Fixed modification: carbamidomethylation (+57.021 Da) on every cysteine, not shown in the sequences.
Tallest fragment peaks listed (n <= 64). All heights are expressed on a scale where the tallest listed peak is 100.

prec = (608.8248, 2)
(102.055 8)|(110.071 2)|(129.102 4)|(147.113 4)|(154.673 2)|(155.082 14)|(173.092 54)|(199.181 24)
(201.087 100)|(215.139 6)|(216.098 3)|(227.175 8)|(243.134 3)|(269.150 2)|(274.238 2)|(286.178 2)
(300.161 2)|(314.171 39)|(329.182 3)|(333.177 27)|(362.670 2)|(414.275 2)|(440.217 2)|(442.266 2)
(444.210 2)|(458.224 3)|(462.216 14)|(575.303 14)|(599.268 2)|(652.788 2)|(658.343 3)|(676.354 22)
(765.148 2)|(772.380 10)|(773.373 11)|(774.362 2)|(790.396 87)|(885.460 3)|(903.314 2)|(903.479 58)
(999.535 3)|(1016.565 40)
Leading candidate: AELLNTLEGEK [99%]
Modified residues: none
Calculated monoisotopic mass: 1215.6347 Da
Matched intensity: 93%
Backbone bonds with an ion: 8 of 10
Source protein: Myosin heavy chain, muscle (ANN_16030, A0ABQ8SHU0)
Protein positions: 1458-1468
Organism: Periplaneta americana
Neutral mass: 1215.635 Da
Marked peaks:
mz,ion
147.113,y1
333.177,y3
462.216,y4
575.303,y5
676.354,y6
790.396,y7
903.479,y8
1016.565,y9
201.087,b2
314.171,b3
129.102,y1-H2O
444.210,y4-H2O
658.343,y6-H2O
772.380,y7-H2O
773.373,y7-NH3
885.460,y8-H2O
999.535,y9-NH3
173.092,a2
286.178,a3
199.181,int. LL-CO
215.139,int. TL
216.098,int. NT
227.175,int. LL
243.134,int. EL
329.182,int. LNT
442.266,int. LLNT
458.224,int. NTLE
102.055,Imm-E

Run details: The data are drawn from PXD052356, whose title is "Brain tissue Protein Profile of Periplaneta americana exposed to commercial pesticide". Biological source: Periplaneta americana. Recorded for this sample: material: brain tissue; treatment: commercial pesticide (Laxman Rekha). Protease used: trypsin. Recorded with HCD fragmentation (instrument: Q Exactive).